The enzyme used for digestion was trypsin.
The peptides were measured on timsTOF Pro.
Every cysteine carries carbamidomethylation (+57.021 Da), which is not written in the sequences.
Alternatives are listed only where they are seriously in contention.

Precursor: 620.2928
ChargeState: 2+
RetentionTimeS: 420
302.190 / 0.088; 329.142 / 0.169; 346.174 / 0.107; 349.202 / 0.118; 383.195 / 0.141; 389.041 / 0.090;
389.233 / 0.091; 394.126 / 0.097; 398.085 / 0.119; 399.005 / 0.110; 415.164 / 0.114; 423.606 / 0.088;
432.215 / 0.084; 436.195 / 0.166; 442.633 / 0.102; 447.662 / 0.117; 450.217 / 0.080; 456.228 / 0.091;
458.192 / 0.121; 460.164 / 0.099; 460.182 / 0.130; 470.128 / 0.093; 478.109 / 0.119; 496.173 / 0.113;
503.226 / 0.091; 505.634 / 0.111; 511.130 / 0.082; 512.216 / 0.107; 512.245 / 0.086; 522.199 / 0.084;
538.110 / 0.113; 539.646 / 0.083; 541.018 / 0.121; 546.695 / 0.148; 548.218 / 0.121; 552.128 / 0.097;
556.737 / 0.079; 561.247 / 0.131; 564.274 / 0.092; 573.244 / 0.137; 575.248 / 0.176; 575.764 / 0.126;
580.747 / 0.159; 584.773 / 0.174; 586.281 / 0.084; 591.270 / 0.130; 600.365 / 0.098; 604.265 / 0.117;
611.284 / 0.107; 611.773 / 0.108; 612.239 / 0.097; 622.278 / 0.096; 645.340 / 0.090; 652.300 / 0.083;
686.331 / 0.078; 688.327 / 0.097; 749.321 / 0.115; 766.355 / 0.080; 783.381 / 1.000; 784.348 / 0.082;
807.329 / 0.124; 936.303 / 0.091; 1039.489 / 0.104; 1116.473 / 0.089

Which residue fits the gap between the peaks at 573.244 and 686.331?
A residue mass of 113.084, that of leucine or isoleucine (L/I), matches the observed gap of 113.087.

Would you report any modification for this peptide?
No modifications to list.

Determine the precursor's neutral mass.
Result 1238.571 Da; calc: (m/z − 1.00728) × 2.

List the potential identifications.
AEQQPIHTCR
ID confidence: high
Also possible: none found

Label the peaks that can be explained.
b3 = 329.14 | y6-18^2+ = 383.20 | y3 = 436.20 | y7^2+ = 456.23 | y4 = 573.24 | y9-18^2+ = 575.76 | y9^2+ = 584.77 | precursor-18^2+ = 611.28 | precursor-17^2+ = 611.77 | y5 = 686.33 | y6-17 = 766.36 | y6 = 783.38 | y8 = 1039.49

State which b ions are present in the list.
b3.

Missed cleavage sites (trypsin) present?
It has none.

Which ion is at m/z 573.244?
That peak, m/z 573.244, is y4: the last 4 residues (HTCR), charge 1+.